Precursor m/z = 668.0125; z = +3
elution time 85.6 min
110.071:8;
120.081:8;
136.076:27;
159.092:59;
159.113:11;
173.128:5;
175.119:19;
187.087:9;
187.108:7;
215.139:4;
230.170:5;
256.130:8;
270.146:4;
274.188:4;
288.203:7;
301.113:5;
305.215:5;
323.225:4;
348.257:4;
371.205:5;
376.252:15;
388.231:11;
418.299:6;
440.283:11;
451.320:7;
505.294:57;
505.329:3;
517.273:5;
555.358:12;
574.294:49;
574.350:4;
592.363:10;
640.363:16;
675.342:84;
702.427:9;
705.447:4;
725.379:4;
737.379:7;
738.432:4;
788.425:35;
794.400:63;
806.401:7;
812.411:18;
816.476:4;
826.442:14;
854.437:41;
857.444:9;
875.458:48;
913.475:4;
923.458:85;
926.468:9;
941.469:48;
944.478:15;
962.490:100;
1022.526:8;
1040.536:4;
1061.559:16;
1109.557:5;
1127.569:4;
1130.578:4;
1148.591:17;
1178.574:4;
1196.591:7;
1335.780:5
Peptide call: (tmtpro)-AEYWSVSSLTGENVR [almost certain, 99%]
Modified residues: a TMTpro tag on the N-terminus
Molecular formula: C82[13C]7H137N21[15N]2O29
Share of listed intensity explained: 77%
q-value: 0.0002
Taxon: Rattus norvegicus
Neutral mass: 2001.016 Da
Order taken from the database: Y3-W4
Ions assigned:
  175.119 y1 +R
  274.188 y2 +V
  388.231 y3 +N
  517.273 y4 +E
  574.294 y5 +G
  675.342 y6 +T
  788.425 y7 +L
  875.458 y8 +S
  962.490 y9 +S
  1061.559 y10 +V
  1148.591 y11 +S
  376.252 b1 +(tmtpro)-A
  505.294 b2 +E
  854.437 b4 +YW
  941.469 b5 +S
  1040.536 b6 +V
  1127.569 b7 +S
  371.205 y3-NH3
  857.444 y8-H2O
  944.478 y9-H2O
  1130.578 y11-H2O
  923.458 b5-H2O
  1022.526 b6-H2O
  1109.557 b7-H2O
  1196.591 b8-H2O
  348.257 a1
  640.363 a3
  826.442 a4
  913.475 a5
  159.113 int(SV-CO)
  187.108 int(SV)
  215.139 int(LT)
  301.113 int(GEN)
  136.076 Imm-Y
  159.092 Imm-W
  305.215 cleaved tag

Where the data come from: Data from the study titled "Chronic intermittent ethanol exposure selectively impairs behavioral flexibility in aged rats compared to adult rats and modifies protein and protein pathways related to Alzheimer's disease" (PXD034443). The origin of the sample is Rattus norvegicus. Conditions of this sample: material: hippocampus; time: young adult (8 weeks old at start); tmt mix: ethanol gavage and water gavage rats; fraction: 3. Protein cleavage by trypsin. The mass spectrometer used for acquisition was Q Exactive HF.